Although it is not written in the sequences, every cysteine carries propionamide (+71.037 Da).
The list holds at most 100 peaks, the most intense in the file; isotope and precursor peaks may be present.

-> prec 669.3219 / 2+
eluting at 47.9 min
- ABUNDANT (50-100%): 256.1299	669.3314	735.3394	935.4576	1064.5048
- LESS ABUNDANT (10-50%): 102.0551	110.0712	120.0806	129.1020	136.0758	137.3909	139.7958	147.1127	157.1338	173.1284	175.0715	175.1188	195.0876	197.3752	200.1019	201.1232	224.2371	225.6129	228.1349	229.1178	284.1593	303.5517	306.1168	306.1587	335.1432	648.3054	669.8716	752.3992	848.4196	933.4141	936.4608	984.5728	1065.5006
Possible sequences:
* SSVESLSQDVMR	0.99
Precursor mass error: -0.0 ppm | Intensity explained: 58% | Bond coverage: 9 of 11 | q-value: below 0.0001 | Organism: Bos taurus | Stretches of unproven order: Q8-D9
Assignments: y6 735.3394 | y8 935.4576 | b3-18 256.1299 | y9 1064.5048 | y1 175.1188 | y7 848.4196 | SL internal 201.1232 | E immonium 102.0551 | VE internal 229.1178 | y9 isotope 1065.5006 | y2 306.1587 | y8 isotope 936.4608 | y5 648.3054 | SL-28 internal 173.1284 | b9 933.4141 | b2 175.0715

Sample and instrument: The origin of the sample is Bos taurus. Peptides were produced with trypsin as the protease. Data were collected on Q Exactive HF.